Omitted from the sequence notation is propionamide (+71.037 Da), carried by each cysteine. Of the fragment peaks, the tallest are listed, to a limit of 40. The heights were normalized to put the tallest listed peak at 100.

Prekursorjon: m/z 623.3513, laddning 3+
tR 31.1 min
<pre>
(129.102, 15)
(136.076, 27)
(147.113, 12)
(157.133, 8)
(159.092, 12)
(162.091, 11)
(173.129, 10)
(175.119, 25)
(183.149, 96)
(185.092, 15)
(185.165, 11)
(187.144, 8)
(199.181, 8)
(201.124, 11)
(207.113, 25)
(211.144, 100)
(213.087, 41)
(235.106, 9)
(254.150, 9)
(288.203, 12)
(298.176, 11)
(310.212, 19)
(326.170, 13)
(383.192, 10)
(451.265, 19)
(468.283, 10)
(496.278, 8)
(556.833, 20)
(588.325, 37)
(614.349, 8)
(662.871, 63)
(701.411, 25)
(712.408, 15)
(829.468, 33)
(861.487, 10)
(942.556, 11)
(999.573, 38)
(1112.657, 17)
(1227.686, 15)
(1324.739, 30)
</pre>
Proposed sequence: FSPIVPDLGLQIHYLR
Certainty: near certain
Next best: -
Modifications: none
Calculated mass: 1867.0356 Da
Matched intensity: 85%
Source protein: E3 ubiquitin-protein ligase RNF123 (RNF123, Q5XPI4)
Protein positions: 391-406
Species: Homo sapiens
Annotated peaks: 175.119: y1 +R, 288.203: y2 +L, 451.265: y3 +Y, 588.325: y4 +H, 701.411: y5 +I, 829.468: y6 +Q, 942.556: y7 +L, 999.573: y8 +G, 1112.657: y9 +L, 556.833: y9++, 1227.686: y10 +D, 614.349: y10++, 1324.739: y11 +P, 662.871: y11++, 712.408: y12++ +V, 235.106: b2 +FS, 207.113: a2, 183.149: int(PI-CO), 185.092: int(SP), 211.144: int(PI), 213.087: int(PD), 298.176: int(SPI), 310.212: int(PIV), 326.170: int(PDL), 383.192: int(PDLG), 496.278: int(PDLGL), 136.076: Y immonium

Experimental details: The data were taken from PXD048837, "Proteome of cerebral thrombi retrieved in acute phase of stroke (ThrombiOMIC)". organism=Homo sapiens. Digest: trypsin. Mass spectrometer: Q Exactive. Fragmentation method: HCD.